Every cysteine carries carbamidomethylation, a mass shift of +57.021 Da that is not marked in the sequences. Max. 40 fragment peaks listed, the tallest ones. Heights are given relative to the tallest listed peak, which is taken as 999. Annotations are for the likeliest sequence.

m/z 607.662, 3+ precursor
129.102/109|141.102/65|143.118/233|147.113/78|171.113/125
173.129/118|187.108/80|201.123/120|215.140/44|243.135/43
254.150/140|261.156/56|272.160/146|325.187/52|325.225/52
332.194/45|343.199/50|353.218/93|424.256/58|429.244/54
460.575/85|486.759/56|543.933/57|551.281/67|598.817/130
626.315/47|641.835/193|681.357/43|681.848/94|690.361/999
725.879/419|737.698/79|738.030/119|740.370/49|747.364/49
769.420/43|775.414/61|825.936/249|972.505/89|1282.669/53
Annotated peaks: 147.113 -> y1, 261.156 -> y3, 332.194 -> y4, 1282.669 -> y13, 641.835 -> y13(2+), 690.361 -> y14(2+), 725.879 -> y15(2+), 775.414 -> y16(2+), 825.936 -> y17(2+), 171.113 -> b2, 272.160 -> b3, 129.102 -> y1-H2O, 187.108 -> y2-NH3, 681.848 -> y14-NH3(2+), 254.150 -> b3-H2O, 353.218 -> b4-H2O, 424.256 -> b5-H2O, 143.118 -> a2, 173.129 -> VT-CO internal, 201.123 -> VT internal
ID: AVTVAPPGARQGQQQAGGK 99%
Formula: C76H129N27O25; Matched intensity: 73%; Bonds covered: 8 of 18; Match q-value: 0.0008; Source protein: Heterogeneous nuclear ribonucleoprotein U (HNRNPU, Q00839); Neutral mass: 1819.964 Da; Termini: one end was not made by the enzyme

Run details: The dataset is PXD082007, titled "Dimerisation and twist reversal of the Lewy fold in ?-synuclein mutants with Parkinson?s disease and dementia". The sample analysed here came from Homo sapiens. For digestion, trypsin was used. The fragmentation method was HCD.